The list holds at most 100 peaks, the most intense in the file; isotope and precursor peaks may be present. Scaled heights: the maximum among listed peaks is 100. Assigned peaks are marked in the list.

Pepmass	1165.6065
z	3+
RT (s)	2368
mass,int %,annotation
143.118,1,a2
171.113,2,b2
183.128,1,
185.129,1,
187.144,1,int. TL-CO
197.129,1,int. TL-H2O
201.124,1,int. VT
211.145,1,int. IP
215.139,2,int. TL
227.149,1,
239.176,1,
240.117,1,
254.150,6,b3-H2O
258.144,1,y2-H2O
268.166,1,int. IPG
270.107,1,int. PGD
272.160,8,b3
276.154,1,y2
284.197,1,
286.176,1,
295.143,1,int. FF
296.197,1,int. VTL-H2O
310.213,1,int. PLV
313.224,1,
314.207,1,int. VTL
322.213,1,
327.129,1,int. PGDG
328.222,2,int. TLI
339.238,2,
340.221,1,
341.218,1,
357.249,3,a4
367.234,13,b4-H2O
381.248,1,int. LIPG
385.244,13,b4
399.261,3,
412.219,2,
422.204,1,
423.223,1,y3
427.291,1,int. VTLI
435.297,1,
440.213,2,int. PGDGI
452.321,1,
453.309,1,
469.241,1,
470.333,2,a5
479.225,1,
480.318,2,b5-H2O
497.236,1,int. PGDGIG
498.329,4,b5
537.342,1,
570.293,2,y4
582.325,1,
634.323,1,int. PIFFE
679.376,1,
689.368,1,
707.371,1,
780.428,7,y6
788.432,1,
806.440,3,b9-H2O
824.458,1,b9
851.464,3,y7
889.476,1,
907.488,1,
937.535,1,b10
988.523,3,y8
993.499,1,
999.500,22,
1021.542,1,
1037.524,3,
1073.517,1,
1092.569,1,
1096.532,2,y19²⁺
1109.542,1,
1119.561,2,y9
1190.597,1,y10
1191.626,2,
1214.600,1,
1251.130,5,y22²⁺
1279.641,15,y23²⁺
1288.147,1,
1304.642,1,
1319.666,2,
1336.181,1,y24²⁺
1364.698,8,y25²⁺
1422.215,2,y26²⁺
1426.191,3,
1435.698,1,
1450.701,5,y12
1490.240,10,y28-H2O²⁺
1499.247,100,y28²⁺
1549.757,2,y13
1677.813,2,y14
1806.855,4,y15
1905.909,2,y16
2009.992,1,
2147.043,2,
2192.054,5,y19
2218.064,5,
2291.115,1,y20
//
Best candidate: AVTLIPGDGIGPLVTNAVEQVMEAMHAPIFFEK
Confidence: 0.99
Could also be: none close
PTMs: none | Monoisotopic mass: 3493.7989 Da | Precursor mass error: -0.4 ppm | Explained intensity: 80% | Cleavages seen: 24 of 32 | Order taken from the database: A1-V2, P6-G7, P12-L13, T15-A17, M22-E23, P28-I29, E32-K33

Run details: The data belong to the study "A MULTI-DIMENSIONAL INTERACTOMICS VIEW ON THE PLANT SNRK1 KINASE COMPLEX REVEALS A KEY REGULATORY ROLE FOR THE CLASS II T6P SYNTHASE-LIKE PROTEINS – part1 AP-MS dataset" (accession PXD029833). This one is from Arabidopsis thaliana. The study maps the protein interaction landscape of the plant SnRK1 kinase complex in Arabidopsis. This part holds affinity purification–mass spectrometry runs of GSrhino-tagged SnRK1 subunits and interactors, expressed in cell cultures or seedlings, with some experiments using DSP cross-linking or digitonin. Proteins were cut into peptides with trypsin.